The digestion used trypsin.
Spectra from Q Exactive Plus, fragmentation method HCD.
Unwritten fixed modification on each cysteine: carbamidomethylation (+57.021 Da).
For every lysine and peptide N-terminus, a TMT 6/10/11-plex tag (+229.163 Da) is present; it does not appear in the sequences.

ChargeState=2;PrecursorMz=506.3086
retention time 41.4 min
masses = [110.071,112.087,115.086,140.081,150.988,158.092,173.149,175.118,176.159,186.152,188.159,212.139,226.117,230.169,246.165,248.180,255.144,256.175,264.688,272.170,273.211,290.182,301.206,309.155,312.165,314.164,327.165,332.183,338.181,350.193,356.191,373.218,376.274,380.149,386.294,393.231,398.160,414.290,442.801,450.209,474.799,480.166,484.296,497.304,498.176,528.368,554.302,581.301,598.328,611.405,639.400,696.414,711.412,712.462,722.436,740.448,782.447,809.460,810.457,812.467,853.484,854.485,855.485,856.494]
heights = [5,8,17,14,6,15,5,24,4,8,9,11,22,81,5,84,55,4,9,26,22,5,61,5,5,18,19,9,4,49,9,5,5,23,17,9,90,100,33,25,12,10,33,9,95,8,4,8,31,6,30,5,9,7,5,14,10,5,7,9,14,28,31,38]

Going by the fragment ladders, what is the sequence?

With a charge of 2+, the precursor at m/z 506.3086 amounts to 1010.603 Da as a neutral molecule.

Reading the y ions from the C-terminus, with water plus a proton (19.018) as the start:
y1 175.118: +156.100 = R
y2 272.170: +97.052 = P
y3 373.218: +101.048 = T
y5 598.328: +225.110 = a gap that fits P + Q (order open)
y6 711.412: +113.084 = L/I
Spacing between the final y ion and MH+: 300.20 = A with the terminal +229.16

Reading from the N-terminal end, the b series starts at a proton (1.007):
b1 301.206: +300.199 = A with the terminal +229.16
b2 414.290: +113.084 = L/I
b4 639.400: +225.110 = a gap that fits P + Q (order open)
b5 740.448: +101.048 = T
Last b ion to MH+ minus water: 253.15 = a gap that fits P + R (order open)

Combined: AL{225.110}TPR. These steps give only the mass of each gap. Read L as L or I.

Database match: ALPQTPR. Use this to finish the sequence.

225.110 Da is PQ, whose residues add up to 225.111.
Total: 1010.608 Da calculated, 1010.603 Da from the precursor.

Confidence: very high, 99%
Ion assignments:
immonium R-NH3 112.087
y1-NH3 158.092
y1 175.118
intact tag 230.169
y2-NH3 255.144
y2 272.170
a1 273.211
b1 301.206
PQT-H2O internal 309.155
PQT internal 327.165
y3-NH3 356.191
y3 373.218
a2 386.294
b2 414.290
precursor-H2O²⁺ 497.304
y5-NH3 581.301
y5 598.328
a4 611.405
b4 639.400
y6 711.412
b5-H2O 722.436
b5 740.448